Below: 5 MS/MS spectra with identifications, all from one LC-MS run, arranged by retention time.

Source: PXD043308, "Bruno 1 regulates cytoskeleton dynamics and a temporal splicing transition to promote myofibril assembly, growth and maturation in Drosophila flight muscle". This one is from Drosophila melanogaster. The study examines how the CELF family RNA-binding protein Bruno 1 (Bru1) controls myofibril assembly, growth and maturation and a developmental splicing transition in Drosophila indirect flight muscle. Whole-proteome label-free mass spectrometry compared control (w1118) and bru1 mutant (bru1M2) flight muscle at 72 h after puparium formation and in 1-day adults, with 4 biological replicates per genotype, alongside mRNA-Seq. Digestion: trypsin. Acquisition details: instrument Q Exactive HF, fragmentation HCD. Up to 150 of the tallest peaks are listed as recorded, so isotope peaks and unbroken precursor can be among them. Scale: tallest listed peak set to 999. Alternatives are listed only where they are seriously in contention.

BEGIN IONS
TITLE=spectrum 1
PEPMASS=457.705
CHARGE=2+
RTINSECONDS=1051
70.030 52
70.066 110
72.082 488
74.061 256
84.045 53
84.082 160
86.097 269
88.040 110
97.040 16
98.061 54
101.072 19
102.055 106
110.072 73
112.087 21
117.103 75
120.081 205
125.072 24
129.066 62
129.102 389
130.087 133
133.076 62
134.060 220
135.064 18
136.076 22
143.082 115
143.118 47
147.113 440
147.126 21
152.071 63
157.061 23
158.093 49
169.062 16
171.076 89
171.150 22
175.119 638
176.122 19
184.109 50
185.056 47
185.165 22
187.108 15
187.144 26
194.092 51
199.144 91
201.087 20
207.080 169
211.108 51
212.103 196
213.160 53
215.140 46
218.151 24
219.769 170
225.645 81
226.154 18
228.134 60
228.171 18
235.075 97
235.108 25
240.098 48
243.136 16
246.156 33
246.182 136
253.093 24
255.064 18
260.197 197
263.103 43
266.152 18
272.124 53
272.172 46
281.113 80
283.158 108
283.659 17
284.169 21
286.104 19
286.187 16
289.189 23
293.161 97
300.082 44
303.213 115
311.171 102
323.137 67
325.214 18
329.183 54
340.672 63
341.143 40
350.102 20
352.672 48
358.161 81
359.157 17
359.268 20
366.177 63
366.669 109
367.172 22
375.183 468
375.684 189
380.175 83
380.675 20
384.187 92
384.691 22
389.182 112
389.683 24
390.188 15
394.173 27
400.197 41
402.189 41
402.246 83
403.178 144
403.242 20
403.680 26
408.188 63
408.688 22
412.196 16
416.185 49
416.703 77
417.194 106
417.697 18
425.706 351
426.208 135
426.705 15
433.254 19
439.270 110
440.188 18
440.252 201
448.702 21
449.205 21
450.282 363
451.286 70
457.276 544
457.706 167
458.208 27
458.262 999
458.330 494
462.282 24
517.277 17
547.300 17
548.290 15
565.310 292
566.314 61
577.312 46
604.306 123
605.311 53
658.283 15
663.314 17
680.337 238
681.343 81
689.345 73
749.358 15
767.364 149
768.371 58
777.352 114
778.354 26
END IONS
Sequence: M(+15.99)SDDFKR
ID confidence: 0.99
Peak labels: y1 175.119 | y2 303.213 | y3 450.282 | y4 565.310 | y4²⁺ 283.158 | y5 680.337 | y5²⁺ 340.672 | y6 767.364 | y6²⁺ 384.187 | b2 235.075 | b3 350.102 | y1-NH3 158.093 | y2-NH3 286.187 | y3-NH3 433.254 | y4-H2O 547.300 | y5-NH3 663.314 | y6-H2O 749.358 | y6-H2O²⁺ 375.183 | b2-CH4SO 171.076 | b3-CH4SO 286.104 | a2 207.080 | parent-CH4SO²⁺ 425.706 | parent-H2O²⁺ 448.702 | parent²⁺ 457.706 | imm K-NH3 84.082 | imm D 88.040 | imm R-NH3 112.087 | imm F 120.081 | y1 iso1 176.122 | y4²⁺ iso1 283.659 | y6-H2O²⁺ iso1 375.684 | y6²⁺ iso1 384.691 | parent-CH4SO²⁺ iso1 426.208 | parent-H2O²⁺ iso1 449.205 | y3 iso1 451.286 | parent²⁺ iso1 458.208 | y4 iso1 566.314 | y5 iso1 681.343 | y6 iso1 768.371

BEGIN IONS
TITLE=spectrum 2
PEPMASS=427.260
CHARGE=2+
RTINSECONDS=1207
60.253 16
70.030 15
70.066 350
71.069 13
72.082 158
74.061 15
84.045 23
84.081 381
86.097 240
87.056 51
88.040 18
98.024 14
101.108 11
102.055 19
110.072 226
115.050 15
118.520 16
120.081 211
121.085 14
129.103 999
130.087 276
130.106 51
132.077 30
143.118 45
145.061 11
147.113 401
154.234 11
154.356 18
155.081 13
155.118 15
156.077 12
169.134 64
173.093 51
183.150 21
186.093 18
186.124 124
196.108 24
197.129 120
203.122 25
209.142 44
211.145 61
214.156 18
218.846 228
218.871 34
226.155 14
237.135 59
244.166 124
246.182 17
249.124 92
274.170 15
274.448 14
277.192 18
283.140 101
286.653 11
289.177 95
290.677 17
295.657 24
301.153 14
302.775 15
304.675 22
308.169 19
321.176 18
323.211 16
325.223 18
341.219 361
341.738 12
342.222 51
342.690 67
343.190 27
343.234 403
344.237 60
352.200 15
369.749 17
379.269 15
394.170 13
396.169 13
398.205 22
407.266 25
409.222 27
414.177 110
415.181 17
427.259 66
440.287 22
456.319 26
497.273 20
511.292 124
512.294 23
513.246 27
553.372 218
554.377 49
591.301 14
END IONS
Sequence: DGKPLPVK
ID confidence: 0.99
Peak labels: y1 147.113 | y2 246.182 | y3 343.234 | y4 456.319 | y5 553.372 | y5²⁺ 277.192 | y7²⁺ 369.749 | b3 301.153 | b4 398.205 | b5 511.292 | b6²⁺ 304.675 | y1-H2O 129.103 | y1-NH3 130.087 | y3-H2O 325.223 | b3-H2O 283.140 | a1 88.040 | a2 145.061 | parent²⁺ 427.259 | internal PLPV 407.266 | imm P 70.066 | imm V 72.082 | imm K-NH3 84.081 | imm L/I 86.097 | imm K 101.108 | imm P iso1 71.069 | y1-H2O iso1 130.106 | y3 iso1 344.237 | b5 iso1 512.294 | y5 iso1 554.377
Apparently also in the isolation window: FEHVPPK/2 at m/z 427.23, with y2 244.166 | y3 341.219 | b3 414.177 | y4 440.287 | b4 513.246

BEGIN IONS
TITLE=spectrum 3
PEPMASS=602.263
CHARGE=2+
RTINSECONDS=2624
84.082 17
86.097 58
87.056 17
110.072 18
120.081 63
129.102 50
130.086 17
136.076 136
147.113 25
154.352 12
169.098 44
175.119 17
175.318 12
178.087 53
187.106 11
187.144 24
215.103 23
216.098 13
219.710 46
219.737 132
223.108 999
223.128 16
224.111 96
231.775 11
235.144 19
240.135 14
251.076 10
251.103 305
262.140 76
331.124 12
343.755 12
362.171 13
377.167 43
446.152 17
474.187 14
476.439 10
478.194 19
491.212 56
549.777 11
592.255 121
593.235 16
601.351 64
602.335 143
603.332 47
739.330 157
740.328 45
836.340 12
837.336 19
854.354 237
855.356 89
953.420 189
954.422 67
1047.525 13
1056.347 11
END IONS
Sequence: SYVDFTNDDK
ID confidence: 0.99
Peak labels: y1 147.113 | y2 262.140 | y3 377.167 | y4 491.212 | y5 592.255 | y6 739.330 | y7 854.354 | y8 953.420 | b2 251.103 | y1-H2O 129.102 | y1-NH3 130.086 | y4-NH3 474.187 | y7-H2O 836.340 | a2 223.108 | internal VD-CO 187.106 | internal VD 215.103 | internal TN 216.098 | internal TND 331.124 | internal VDF 362.171 | internal TNDD 446.152 | internal DFTN 478.194 | imm K-NH3 84.082 | imm N 87.056 | imm F 120.081 | imm Y 136.076 | a2 iso1 224.111 | y6 iso1 740.328 | y7 iso1 855.356 | y8 iso1 954.422

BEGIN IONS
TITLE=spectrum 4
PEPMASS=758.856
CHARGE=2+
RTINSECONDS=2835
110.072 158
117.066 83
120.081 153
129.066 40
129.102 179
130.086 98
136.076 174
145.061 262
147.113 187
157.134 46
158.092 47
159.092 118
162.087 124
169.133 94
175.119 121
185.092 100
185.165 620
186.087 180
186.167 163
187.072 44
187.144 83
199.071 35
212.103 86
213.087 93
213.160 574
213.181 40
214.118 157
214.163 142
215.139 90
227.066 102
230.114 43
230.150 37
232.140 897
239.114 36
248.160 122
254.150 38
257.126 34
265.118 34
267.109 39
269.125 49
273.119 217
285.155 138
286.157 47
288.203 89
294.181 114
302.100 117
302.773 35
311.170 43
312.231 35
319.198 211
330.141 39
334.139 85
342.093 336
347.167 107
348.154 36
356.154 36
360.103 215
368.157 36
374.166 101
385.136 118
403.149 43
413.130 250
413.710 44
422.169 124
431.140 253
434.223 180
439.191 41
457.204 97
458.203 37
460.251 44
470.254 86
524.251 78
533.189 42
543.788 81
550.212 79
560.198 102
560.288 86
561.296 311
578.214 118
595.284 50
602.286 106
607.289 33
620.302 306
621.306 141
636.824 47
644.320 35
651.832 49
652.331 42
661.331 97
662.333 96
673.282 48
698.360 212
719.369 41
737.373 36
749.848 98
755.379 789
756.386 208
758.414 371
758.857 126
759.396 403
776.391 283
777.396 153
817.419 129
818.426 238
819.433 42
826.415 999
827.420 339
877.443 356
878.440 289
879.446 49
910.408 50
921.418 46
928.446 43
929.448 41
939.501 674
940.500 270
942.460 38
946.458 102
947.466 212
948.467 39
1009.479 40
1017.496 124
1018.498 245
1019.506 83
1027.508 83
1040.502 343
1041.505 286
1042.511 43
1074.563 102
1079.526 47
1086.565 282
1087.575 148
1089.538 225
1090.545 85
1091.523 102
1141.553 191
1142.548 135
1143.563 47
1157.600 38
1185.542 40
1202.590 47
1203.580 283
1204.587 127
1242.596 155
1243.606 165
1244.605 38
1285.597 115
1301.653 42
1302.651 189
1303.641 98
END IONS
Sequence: EDDAFLAGHTIDGR
ID confidence: 0.99
Peak labels: y1 175.119 | y2 232.140 | y3 347.167 | y4 460.251 | y5 561.296 | y6 698.360 | y7 755.379 | y8 826.415 | y8²⁺ 413.710 | y9 939.501 | y9²⁺ 470.254 | y10 1086.565 | y10²⁺ 543.788 | y11 1157.600 | y12²⁺ 636.824 | b3 360.103 | b4 431.140 | b5 578.214 | y1-NH3 158.092 | y3-NH3 330.141 | y7-H2O 737.373 | b2-H2O 227.066 | b3-H2O 342.093 | b4-H2O 413.130 | b5-H2O 560.198 | b6-H2O 673.282 | a4 403.149 | a5 550.212 | parent-H2O²⁺ 749.848 | parent²⁺ 758.857 | internal DDA 302.100 | internal DAF 334.139 | imm H 110.072 | imm F 120.081 | y7 iso1 756.386 | y8 iso1 827.420 | y9 iso1 940.500 | y10 iso1 1087.575
Apparently also in the isolation window: IVVNAAEGVTHEFK/2 at m/z 757.41, with y1 147.113 | b2 213.160 | y2 294.181 | b3 312.231 | y5 661.331 | y7 817.419 | y8 946.458 | y9 1017.496 | y12 1301.653

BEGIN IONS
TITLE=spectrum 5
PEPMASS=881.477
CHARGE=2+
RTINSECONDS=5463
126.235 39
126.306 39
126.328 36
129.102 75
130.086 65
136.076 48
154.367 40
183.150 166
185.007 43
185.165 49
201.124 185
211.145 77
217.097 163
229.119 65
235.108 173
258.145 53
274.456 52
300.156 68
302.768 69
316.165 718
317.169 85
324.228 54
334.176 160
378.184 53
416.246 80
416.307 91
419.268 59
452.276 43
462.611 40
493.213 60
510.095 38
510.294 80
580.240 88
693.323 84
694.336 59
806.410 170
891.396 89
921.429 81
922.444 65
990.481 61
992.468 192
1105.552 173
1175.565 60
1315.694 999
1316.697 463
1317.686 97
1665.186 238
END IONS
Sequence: FSVIPILADILSDC(+57.02)AK
ID confidence: 0.99
Peak labels: y3 378.184 | y4 493.213 | y5 580.240 | y6 693.323 | y7 806.410 | y8 921.429 | y9 992.468 | y10 1105.552 | y12 1315.694 | b2 235.108 | b3 334.176 | y1-H2O 129.102 | y1-NH3 130.086 | y2-NH3 201.124 | b2-H2O 217.097 | b3-H2O 316.165 | internal IP-CO 183.150 | internal IP 211.145 | internal DI 229.119 | internal LAD 300.156 | internal IPI 324.228 | internal PILAD 510.294 | b3-H2O iso1 317.169 | y12 iso1 1316.697